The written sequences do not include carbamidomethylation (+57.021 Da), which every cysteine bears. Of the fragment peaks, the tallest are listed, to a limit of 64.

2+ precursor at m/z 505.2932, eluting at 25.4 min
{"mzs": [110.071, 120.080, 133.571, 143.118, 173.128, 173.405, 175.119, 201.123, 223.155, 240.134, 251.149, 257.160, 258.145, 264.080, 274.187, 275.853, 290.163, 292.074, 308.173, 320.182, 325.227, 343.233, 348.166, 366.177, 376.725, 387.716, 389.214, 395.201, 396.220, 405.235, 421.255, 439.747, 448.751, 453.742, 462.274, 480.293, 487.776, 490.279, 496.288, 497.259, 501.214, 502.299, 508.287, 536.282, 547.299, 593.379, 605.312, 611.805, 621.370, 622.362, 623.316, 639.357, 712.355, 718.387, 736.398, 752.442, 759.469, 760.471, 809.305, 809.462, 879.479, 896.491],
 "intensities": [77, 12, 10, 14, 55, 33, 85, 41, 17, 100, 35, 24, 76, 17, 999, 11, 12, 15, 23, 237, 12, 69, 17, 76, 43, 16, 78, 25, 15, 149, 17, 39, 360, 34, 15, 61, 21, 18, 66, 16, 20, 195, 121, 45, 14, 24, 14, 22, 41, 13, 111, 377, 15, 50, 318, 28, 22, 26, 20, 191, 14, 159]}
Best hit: LSGLHIDVR, confident
PTMs: none
Molecular formula: C44H76N14O13
Theoretical neutral mass: 1008.5716 Da
Precursor mass error: +0.2 ppm
Explained intensity: 86%
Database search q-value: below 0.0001
Taxon: Ferrimicrobium acidiphilum
Observed mass: 1008.572 Da
Residues the ladder does not order: none
Ions assigned: 175.119 is y1 | 274.187 is y2 | 389.214 is y3 | 502.299 is y4 | 639.357 is y5 | 320.182 is y5(2+) | 752.442 is y6 | 376.725 is y6(2+) | 809.462 is y7 | 405.235 is y7(2+) | 896.491 is y8 | 448.751 is y8(2+) | 201.123 is b2 | 258.145 is b3 | 508.287 is b5 | 621.370 is b6 | 736.398 is b7 | 257.160 is y2-17 | 439.747 is y8-18(2+) | 240.134 is b3-18 | 490.279 is b5-18 | 718.387 is b7-18 | 173.128 is a2 | 480.293 is a5 | 593.379 is a6 | 496.288 is prec-18(2+) | 223.155 is int(LH-28) | 251.149 is int(LH) | 308.173 is int(GLH) | 366.177 is int(HID) | 395.201 is int(SGLH) | 421.255 is int(GLHI) | 110.071 is H immonium

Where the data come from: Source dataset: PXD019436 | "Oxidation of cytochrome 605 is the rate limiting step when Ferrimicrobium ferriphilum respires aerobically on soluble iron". The sample is from Ferrimicrobium acidiphilum DSM 19497. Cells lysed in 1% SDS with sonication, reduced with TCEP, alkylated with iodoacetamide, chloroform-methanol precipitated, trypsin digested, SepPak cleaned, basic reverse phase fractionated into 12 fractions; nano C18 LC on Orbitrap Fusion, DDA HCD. Sample details: strain: DSM 19497; material: cells. The protease used was trypsin. Tandem mass spectra were obtained on Orbitrap Fusion by means of HCD fragmentation.